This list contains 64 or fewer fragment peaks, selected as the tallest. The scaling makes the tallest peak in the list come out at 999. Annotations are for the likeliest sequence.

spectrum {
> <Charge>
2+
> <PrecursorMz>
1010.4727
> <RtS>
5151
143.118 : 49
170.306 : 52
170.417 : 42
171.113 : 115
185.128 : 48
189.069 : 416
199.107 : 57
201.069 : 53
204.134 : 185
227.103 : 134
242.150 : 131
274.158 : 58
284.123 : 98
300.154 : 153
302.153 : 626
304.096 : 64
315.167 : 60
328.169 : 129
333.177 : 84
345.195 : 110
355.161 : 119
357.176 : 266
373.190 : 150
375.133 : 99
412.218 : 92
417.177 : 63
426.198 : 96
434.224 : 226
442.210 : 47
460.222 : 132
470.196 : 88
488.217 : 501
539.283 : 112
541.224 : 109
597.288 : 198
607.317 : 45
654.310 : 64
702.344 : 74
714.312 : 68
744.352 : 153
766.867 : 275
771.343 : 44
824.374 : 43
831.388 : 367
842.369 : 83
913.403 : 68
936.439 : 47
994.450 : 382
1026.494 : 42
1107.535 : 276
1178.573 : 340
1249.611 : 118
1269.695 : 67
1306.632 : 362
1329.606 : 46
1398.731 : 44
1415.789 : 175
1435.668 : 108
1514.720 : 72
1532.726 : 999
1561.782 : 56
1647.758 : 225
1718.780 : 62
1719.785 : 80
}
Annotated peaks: 143.118 -> int. GL-CO, 171.113 -> int. GL, 185.128 -> int. LA, 189.069 -> b2, 199.107 -> int. PE-CO, 204.134 -> y2, 227.103 -> int. PE, 242.150 -> int. GLA, 274.158 -> a3, 284.123 -> int. ADP, 300.154 -> int. LAD, 302.153 -> b3, 315.167 -> y3-H2O, 333.177 -> y3, 345.195 -> a4, 355.161 -> int. PEGA, 357.176 -> int. GLAD, 373.190 -> b4, 426.198 -> int. PEGAA, 434.224 -> y4, 460.222 -> a5, 488.217 -> b5, 539.283 -> int. PEGAAL, 597.288 -> y5, 714.312 -> b7, 744.352 -> y6, 766.867 -> y14^2, 824.374 -> y15^2, 831.388 -> y7, 842.369 -> b9, 913.403 -> b10, 936.439 -> y18-NH3^2, 994.450 -> y8, 1026.494 -> b11, 1107.535 -> y9, 1178.573 -> y10, 1249.611 -> y11, 1306.632 -> y12, 1435.668 -> y13, 1514.720 -> y14-H2O, 1532.726 -> y14, 1647.758 -> y15, 1718.780 -> y16, 1719.785 -> y16 iso1
Candidate: MGLADPEGAALYSFYTEGK
Probability: 0.99
Alternative assignments: n/a
Calculated monoisotopic mass: 2018.9295 Da | Intensity explained: 85% | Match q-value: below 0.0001 | Protein match: Pyridoxal-5'-phosphate-dependent enzyme, beta subunit (Pden_3861, A1B8T3) | Organism: Paracoccus denitrificans | Measured neutral mass: 2018.931 Da

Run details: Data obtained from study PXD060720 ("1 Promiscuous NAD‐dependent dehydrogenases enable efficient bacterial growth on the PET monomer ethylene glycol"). This one is from Paracoccus denitrificans SD1. Recorded for this sample: material: cells. The protease used was trypsin. These are HCD spectra acquired on Orbitrap Exploris 480.